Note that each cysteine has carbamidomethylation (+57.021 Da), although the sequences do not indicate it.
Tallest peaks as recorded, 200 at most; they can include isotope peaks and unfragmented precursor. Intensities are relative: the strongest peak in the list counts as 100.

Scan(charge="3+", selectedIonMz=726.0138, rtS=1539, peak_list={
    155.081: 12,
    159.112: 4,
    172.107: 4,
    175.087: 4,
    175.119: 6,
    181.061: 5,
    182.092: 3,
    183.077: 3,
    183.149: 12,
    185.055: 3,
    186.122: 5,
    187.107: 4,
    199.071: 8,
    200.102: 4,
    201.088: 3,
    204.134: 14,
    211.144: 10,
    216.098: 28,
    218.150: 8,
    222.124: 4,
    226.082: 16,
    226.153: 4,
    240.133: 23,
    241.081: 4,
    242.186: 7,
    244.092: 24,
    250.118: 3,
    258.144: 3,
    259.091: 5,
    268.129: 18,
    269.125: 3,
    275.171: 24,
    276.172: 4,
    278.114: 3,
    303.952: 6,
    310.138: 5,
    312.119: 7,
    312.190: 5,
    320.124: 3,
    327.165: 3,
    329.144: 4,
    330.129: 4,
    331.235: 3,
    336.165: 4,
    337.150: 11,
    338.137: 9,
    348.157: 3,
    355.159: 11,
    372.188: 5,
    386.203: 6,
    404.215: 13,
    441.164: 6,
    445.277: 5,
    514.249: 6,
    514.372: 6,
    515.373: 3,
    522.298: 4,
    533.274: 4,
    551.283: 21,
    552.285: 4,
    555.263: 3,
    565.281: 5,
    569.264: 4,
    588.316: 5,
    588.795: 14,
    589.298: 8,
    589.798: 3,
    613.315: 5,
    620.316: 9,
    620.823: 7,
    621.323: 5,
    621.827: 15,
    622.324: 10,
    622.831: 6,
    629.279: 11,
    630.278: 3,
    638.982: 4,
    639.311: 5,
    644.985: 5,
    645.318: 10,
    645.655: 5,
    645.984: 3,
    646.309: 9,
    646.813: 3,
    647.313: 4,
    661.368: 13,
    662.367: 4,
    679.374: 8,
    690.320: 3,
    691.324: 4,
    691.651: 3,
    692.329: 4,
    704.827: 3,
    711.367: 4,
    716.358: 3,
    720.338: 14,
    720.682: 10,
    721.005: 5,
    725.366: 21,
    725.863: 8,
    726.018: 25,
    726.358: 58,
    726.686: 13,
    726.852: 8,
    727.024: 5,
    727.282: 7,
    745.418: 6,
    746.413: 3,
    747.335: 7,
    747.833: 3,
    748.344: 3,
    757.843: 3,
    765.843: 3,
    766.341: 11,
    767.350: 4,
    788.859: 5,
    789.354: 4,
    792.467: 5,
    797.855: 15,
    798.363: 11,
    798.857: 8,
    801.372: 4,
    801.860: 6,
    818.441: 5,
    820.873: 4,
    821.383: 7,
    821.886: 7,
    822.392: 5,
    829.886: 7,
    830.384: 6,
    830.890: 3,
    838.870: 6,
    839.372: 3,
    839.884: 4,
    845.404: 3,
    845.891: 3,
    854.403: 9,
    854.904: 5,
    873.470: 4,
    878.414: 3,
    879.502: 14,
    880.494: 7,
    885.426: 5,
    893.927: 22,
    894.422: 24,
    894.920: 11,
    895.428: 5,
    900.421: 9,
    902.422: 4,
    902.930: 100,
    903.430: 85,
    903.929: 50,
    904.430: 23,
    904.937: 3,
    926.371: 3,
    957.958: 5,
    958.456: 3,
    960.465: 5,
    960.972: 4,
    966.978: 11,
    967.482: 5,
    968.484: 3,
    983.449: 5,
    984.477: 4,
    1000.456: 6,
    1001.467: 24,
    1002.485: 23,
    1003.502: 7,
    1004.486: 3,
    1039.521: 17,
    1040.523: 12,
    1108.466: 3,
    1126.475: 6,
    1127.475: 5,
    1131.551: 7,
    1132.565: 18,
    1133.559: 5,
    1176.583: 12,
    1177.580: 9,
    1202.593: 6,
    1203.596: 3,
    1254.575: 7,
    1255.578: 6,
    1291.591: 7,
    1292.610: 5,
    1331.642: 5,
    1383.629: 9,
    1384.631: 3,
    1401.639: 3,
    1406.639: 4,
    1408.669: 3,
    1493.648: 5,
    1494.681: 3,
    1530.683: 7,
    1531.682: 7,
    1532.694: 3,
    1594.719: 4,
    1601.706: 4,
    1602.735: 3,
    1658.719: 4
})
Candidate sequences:
* NEKPLTSDDHCSLKFEAGK (confident, 99%)
Modifications: only the fixed ones; Elemental formula: C92H146N26O33S; Mass error: -3.2 ppm; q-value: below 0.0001; Organism: Mus musculus; Precursor neutral mass: 2175.020 Da
Peak assignments: 902.930: y(16)^2 | 903.430: y(16)^2 13C | 726.358: precursor^3 13C | 903.929: y(16)^2 13C2 | 216.098: a(2) | 726.018: precursor^3 | 275.171: y(3) | 244.092: b(2) | 894.422: y(16)-H2O^2 13C | 904.430: y(16)^2 13C3 | 893.927: y(16)-H2O^2 | 551.283: y(5) | 1039.521: y(9) | 226.082: b(2)-H2O | 797.855: y(14)^2 | 879.502: y(8) | 720.338: precursor-NH3^3 | 588.795: y(10)^2 | 204.134: y(2) | 726.686: precursor^3 13C2 | 661.368: y(6)-H2O | 404.215: y(4) | 1176.583: y(10) | 1040.523: y(9) 13C | 183.149: PL-CO internal | 629.279: PLTSDD internal | 798.363: y(14)^2 13C | 894.920: y(16)-H2O^2 13C2 | 355.159: b(3)-NH3 | 966.978: y(17)^2 | 211.144: PL internal | 645.318: y(17)^3 13C | 646.309: y(11)^2 | 854.403: y(15)^2 | 1177.580: y(10) 13C | 589.298: y(10)^2 13C | 679.374: y(6) | 242.186: LK internal | 1291.591: y(11) | 747.335: y(13)^2 | 514.249: PLTSD internal | 1000.456: b(9) | 386.203: y(4)-H2O | 957.958: y(17)-H2O^2 | 312.190: PLT internal | 645.655: y(17)^3 13C2 | 644.985: y(17)^3 | 885.426: b(8) | 895.428: y(16)-H2O^2 13C3 | 967.482: y(17)^2 13C | 792.467: y(7) | 727.024: precursor^3 13C3 | 854.904: y(15)^2 13C | 1493.648: y(13) | 186.122: y(2)-H2O | 788.859: y(14)-H2O^2 | 372.188: b(3) | 1594.719: y(14) | 533.274: y(5)-H2O | 662.367: y(6)-H2O 13C | 552.285: y(5) 13C | 276.172: KF internal | 1406.639: y(12) | 187.107: y(2)-NH3 | 569.264: b(10)^2 | 789.354: y(14)-H2O^2 13C | 647.313: y(11)^2 13C2 | 226.153: KP internal | 201.088: EA internal | 589.798: y(10)^2 13C2 | 183.077: EA-H2O internal | 958.456: y(17)-H2O^2 13C | 646.813: y(11)^2 13C | 630.278: PLTSDD internal 13C | 258.144: y(3)-NH3 | 645.984: y(17)^3 13C3 | 878.414: b(15)-NH3^2 | 747.833: y(13)^2 13C | 845.891: y(15)-NH3^2 | 845.404: y(15)-H2O^2 | 348.157: FEA internal

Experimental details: The material is from Mus musculus. The protease used was trypsin. MS instrument: Q Exactive HF | fragmentation: HCD.